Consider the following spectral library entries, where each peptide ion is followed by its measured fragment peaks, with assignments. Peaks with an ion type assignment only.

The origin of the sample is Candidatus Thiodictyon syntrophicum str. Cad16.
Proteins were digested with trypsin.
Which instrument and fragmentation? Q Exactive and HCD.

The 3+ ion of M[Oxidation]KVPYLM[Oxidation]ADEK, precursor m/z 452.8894
129.102	50	y1-H2O
136.076	81	imm(Y)
147.113	17	y1
233.129	15	internal PY-CO
258.144	85	y2-H2O
261.125	18	internal PY
276.139	43	b2
276.155	94	y2
311.207	15	b3-CH4SO
375.206	100	b3
391.182	13	y3
462.220	53	y4
472.258	14	b4
545.257	51	y5-CH4SO
609.256	95	y5
635.322	71	b5
658.340	17	y6-CH4SO
684.408	16	b6-CH4SO
748.407	18	b6
Confidence in the match: 99%

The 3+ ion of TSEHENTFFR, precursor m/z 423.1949
120.081	74	imm(F)
158.092	12	y1-NH3
161.092	30	a2
175.119	71	y1
189.087	11	b2
239.114	13	internal EH-CO
249.098	58	internal EH-H2O
267.108	40	internal EH
305.160	28	y2-NH3
322.187	73	y2
336.129	12	internal SEH-H2O
354.140	31	internal SEH
452.226	39	y3-NH3
469.256	61	y3
475.727	69	y7^2
570.304	19	y4
583.761	11	y9^2
684.345	67	y5
698.279	12	b6
795.382	13	y6-H2O
813.388	100	y6
950.448	13	y7
Confidence in the match: 99%